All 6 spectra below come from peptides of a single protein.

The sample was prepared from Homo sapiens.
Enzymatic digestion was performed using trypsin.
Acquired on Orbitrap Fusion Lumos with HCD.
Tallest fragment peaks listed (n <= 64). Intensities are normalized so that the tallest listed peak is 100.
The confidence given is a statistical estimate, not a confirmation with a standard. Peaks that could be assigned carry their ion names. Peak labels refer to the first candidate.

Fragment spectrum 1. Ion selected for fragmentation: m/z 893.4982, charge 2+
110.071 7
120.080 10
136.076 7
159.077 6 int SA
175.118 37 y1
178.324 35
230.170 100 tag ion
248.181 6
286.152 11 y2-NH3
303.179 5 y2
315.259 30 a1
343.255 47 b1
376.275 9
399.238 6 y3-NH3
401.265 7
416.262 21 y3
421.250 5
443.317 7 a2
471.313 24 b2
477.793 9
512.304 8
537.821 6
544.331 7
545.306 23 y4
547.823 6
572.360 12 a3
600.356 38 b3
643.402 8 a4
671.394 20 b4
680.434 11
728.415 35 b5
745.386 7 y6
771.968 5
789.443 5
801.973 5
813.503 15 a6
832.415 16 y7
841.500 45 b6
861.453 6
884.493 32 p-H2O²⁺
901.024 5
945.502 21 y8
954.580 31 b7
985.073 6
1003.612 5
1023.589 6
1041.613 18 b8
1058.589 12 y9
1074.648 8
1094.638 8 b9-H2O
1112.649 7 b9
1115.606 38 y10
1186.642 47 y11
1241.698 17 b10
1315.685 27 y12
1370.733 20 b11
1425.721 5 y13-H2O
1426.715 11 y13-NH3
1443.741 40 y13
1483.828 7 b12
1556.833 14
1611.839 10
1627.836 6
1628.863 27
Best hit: (+229.16)-LQEAGILSAEELQR - 99%

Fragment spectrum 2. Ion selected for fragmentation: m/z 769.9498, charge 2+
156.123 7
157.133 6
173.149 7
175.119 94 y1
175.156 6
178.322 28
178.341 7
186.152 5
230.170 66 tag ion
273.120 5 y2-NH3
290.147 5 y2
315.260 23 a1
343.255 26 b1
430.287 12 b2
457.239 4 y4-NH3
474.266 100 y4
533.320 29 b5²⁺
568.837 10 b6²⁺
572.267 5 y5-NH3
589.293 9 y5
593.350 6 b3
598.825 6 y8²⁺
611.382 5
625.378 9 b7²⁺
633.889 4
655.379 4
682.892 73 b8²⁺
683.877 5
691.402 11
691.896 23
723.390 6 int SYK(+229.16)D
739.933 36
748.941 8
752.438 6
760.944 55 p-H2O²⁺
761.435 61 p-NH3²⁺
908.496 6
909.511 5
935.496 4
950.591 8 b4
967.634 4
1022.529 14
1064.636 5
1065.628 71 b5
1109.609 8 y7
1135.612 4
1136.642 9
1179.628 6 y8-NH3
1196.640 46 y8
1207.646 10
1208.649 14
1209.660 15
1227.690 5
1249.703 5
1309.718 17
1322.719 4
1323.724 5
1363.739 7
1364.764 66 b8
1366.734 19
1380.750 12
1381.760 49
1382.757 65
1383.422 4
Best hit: (+229.16)-ISYK(+229.16)DALDR - 99%

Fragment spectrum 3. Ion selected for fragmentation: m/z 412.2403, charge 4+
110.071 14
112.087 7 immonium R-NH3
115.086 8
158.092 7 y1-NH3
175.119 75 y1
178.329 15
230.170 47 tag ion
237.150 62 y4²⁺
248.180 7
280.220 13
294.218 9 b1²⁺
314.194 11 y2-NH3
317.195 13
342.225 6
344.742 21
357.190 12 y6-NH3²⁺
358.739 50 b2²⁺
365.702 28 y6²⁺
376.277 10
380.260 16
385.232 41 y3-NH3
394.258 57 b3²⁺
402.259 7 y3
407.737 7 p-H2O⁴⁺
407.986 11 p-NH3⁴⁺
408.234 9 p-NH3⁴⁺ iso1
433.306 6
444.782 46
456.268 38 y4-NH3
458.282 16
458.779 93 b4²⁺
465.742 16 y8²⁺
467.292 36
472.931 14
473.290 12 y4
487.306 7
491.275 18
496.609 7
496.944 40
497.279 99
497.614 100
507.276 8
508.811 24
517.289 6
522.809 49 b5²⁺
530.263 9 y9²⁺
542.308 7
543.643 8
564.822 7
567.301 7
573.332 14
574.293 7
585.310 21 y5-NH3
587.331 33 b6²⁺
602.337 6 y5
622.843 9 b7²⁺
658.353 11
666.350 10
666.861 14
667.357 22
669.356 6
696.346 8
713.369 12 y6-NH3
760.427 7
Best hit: (+229.16)-K(+229.16)EAEQEAARR - 99%

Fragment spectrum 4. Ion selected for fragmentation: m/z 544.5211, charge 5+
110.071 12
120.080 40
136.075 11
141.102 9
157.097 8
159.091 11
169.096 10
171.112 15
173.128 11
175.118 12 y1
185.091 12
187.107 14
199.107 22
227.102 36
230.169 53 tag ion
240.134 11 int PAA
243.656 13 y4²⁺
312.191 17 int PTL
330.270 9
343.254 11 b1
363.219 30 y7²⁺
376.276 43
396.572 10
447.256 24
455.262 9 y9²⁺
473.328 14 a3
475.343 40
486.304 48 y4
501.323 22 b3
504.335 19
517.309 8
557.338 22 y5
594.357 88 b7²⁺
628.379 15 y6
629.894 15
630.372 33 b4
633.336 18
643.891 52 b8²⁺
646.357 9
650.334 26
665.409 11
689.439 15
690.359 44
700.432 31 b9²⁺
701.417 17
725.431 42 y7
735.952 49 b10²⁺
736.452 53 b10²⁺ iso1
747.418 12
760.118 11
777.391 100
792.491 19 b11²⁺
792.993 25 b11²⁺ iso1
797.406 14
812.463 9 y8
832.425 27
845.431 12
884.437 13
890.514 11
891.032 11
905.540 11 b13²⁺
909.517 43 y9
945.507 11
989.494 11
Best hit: (+229.16)-LSAEAEK(+229.16)VLALPEPSPAAPTLR - 99%

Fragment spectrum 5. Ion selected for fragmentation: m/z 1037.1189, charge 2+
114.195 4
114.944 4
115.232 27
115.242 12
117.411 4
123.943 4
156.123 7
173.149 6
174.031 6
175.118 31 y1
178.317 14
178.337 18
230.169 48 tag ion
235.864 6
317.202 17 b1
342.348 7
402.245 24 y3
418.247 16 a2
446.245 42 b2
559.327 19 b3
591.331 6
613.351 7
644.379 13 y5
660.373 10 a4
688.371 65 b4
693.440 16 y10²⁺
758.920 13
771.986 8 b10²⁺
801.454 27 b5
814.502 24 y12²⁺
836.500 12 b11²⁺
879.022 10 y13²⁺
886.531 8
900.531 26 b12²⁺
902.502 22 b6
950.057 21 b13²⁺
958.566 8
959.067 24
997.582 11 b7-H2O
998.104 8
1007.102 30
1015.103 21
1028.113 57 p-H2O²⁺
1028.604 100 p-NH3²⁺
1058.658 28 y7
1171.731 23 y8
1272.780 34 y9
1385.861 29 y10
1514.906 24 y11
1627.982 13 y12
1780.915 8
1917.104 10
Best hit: (+229.16)-SELELTLGK(+229.16)LEQVR - 99%

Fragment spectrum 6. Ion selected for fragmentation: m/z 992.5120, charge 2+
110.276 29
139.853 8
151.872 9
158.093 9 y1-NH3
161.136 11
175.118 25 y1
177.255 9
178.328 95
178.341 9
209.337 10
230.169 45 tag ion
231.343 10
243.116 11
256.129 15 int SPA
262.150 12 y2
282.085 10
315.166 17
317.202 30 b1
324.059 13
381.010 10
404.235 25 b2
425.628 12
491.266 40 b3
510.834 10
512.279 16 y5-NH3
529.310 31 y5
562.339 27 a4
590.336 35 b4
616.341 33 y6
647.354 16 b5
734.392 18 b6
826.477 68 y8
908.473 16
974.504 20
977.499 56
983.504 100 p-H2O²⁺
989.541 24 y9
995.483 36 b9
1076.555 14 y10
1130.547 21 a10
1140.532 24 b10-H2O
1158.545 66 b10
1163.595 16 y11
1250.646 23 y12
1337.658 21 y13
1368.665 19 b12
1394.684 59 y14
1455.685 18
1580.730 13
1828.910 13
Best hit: (+229.16)-SSSVGSSSSYPISPAVSR - 99%

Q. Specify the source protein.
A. Plectin (PLEC, Q15149).